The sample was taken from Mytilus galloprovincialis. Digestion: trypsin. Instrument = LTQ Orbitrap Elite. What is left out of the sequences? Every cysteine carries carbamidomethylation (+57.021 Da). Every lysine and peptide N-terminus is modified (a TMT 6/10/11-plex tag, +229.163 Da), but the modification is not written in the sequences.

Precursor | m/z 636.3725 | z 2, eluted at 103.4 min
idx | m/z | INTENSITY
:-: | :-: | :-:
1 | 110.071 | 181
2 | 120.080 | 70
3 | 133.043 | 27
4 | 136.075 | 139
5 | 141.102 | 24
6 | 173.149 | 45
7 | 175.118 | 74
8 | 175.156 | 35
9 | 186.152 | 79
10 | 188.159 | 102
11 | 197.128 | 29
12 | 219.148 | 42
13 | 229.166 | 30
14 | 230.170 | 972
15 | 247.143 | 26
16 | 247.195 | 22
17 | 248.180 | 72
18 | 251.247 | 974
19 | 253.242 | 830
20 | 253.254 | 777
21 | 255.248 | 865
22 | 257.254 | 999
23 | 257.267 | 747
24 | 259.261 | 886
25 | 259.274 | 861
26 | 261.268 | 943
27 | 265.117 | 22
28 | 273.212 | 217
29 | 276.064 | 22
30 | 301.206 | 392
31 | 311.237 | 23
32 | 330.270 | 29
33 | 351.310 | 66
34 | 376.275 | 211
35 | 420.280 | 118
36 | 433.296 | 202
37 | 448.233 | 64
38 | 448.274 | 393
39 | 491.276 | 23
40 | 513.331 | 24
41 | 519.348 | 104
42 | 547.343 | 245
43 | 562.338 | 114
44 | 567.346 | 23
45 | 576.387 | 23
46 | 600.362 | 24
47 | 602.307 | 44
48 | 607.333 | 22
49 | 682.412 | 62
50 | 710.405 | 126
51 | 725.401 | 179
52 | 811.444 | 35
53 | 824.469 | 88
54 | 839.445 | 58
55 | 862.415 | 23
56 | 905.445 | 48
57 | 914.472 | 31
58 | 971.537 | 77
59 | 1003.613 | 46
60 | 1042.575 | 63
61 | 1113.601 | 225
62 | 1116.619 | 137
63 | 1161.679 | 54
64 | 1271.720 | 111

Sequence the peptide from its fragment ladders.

Given a precursor m/z of 636.3725 and a charge of 2+, the neutral mass equals 1270.730 Da.

y-ion series, C-terminus onward, starting at 19.018 (water plus a proton):
y1 376.275: +357.257 = K(+229.16)
y2 433.296: +57.021 = G
y3 562.338: +129.042 = E
y4 725.401: +163.063 = Y
y5 824.469: +99.068 = V
y6 971.537: +147.068 = F
Remainder from the last y ion to MH+: 300.20 = A with the terminal +229.16

Stepping through the b ions from the N-terminus, beginning from a proton (1.007):
b1 301.206: +300.199 = A with the terminal +229.16
b2 448.274: +147.068 = F
b3 547.343: +99.069 = V
b4 710.405: +163.062 = Y
b5 839.445: +129.040 = E
Gap between the last b ion and the whole peptide (MH+, less water): 414.28 = a gap consistent with G + K(+229.16)

The spectrum is assigned to AFVYEGK, calculated mass 1270.733 Da.

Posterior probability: 99%
Fragment matches: 120.080 [immonium F] | 136.075 [immonium Y] | 230.170 [whole tag] | 273.212 [a1] | 301.206 [b1] | 376.275 [y1] | 420.280 [a2] | 433.296 [y2] | 448.274 [b2] | 519.348 [a3] | 547.343 [b3] | 562.338 [y3] | 682.412 [a4] | 710.405 [b4] | 725.401 [y4] | 824.469 [y5] | 839.445 [b5] | 971.537 [y6]